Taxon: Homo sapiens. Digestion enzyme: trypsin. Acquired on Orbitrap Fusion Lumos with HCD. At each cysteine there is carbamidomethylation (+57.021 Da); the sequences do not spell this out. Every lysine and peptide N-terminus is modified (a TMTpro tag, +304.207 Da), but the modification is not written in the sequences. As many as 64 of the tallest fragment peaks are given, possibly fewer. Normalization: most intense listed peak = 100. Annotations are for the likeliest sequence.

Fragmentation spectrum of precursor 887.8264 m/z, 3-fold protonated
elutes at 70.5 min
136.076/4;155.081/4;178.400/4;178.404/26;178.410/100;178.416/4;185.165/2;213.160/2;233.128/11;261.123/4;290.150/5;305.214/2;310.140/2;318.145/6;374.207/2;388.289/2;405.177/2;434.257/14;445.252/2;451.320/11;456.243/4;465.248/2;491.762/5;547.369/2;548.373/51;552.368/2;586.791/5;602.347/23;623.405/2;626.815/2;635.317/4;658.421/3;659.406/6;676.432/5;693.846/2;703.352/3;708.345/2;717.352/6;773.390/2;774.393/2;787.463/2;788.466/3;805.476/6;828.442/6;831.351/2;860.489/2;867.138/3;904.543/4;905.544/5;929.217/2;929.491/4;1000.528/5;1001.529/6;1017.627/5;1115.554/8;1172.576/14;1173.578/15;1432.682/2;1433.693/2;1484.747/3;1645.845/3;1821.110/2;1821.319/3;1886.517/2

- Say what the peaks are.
  136.076 Y immonium, 305.214 whole tag, 318.145 internal GPY, 374.207 internal PYL, 434.257 b1, 451.320 y1, 548.373 y2, 602.347 b3, 658.421 y3-H2O, 659.406 y3-NH3, 676.432 y3, 787.463 y4-H2O, 805.476 y4, 828.442 b5, 904.543 y5, 929.491 b6, 1000.528 b7, 1001.529 b7 isotope, 1017.627 y6, 1115.554 b8, 1172.576 b9, 1173.578 b9 isotope, 1432.682 b11, 1433.693 b11 isotope

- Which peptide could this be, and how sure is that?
  EPAPETADGPYLVIVEQPK
Certainty: 99%